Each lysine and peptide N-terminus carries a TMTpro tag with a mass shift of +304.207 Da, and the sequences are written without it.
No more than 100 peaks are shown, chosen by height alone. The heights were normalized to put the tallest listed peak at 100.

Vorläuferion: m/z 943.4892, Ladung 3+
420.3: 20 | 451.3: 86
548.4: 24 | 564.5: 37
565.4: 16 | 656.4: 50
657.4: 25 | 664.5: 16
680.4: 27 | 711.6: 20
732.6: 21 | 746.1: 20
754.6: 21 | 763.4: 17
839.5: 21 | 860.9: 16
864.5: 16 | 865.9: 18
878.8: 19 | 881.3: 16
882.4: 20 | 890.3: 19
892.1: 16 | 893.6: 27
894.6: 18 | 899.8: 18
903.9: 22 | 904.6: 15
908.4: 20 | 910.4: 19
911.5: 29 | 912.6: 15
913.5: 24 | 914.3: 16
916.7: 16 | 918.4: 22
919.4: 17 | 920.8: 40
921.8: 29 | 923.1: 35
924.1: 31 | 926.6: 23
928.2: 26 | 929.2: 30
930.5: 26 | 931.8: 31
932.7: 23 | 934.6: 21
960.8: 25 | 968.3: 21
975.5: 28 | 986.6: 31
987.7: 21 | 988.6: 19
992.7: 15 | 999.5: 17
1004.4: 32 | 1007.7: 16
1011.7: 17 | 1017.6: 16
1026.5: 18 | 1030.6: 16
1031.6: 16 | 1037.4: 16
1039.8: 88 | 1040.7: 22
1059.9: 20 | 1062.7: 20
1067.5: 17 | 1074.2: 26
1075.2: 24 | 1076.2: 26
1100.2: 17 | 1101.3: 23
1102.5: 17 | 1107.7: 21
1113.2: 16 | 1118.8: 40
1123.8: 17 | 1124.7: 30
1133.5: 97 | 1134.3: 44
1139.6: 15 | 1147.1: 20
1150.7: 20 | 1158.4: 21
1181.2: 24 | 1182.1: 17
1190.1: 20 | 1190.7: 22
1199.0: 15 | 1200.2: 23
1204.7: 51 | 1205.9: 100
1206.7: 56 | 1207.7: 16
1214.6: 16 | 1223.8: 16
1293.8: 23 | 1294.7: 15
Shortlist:
  SNSSPLQQMTFETSFQFLK (confidence 0.90)
Modified residues: only the fixed ones; Share of listed intensity explained: 16%; Protein: DNA-directed RNA polymerase I subunit RPA1 (POLR1A, O95602); Protein's organism: Homo sapiens; Neutral mass: 2827.446 Da; Residues the ladder does not order: S1-S3, L6-F11, E12-S14
Marked peaks: 451.3 [y1], 564.5 [y2], 680.4 [b4], 711.6 [y3], 763.4 [b11²⁺], 839.5 [y4], 986.6 [y5], 987.7 [y5 iso1], 1026.5 [y14²⁺], 1118.8 [y16²⁺], 1133.5 [b17²⁺]

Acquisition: The origin of the sample is Homo sapiens. Trypsin digestion with RapiGest, TMTpro 16plex labelling, C18 SPE, Accucore150 column 180 min gradient, Orbitrap Fusion Lumos, MS3 TMT with real-time search. Protease for the digest: trypsin. Recorded with CID fragmentation (instrument: Orbitrap Fusion Lumos). Fragment m/z values are accurate only to about 0.5.